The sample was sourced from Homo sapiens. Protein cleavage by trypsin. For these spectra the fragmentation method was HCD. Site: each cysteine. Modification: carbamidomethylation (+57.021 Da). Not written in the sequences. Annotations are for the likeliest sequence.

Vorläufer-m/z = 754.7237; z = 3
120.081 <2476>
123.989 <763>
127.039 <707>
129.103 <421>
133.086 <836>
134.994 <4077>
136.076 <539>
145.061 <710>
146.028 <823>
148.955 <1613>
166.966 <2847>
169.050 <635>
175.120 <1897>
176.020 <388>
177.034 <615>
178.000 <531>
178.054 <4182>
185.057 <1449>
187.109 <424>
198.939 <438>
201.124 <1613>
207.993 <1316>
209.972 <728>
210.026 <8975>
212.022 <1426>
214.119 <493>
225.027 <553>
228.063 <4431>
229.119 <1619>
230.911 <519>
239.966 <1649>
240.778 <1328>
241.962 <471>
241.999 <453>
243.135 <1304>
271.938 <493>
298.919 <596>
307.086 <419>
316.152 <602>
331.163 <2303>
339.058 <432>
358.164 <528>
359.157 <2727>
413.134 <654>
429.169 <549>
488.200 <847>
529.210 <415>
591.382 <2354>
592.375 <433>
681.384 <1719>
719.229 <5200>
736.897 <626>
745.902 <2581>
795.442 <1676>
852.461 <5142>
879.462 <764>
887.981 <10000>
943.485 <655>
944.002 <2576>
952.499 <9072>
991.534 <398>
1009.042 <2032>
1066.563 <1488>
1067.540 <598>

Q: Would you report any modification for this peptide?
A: The answer is yes: carbamylation on the N-terminus.

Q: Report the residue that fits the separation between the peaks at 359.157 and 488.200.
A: The separation is 129.043, consistent with glutamate (E) at residue mass 129.043.

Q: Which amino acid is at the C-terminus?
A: It is arginine (R).

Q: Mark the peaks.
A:
mz,ion
175.120,y1 +R
591.382,y4 +FLR
681.384,y11 2+
745.902,y12 2+ +E
795.442,y13 2+ +V
852.461,y14 2+ +N
887.981,y15 2+ +A
952.499,y16 2+ +E
1009.042,y17 2+ +L
1066.563,y18 2+ +D
359.157,b3 +[+43.0058]-SDL
488.200,b4 +E
736.897,y12-H2O 2+
879.462,y15-NH3 2+
943.485,y16-H2O 2+
228.063,b2-H2O
331.163,a3
201.124,internal-DL-CO
214.119,internal-NV
229.119,internal-DL
243.135,internal-LE
358.164,internal-DLE
120.081,imm. F

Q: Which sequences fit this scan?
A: {"[+43.0058]-SDLEANVEALTQEIDFLRR": "high"}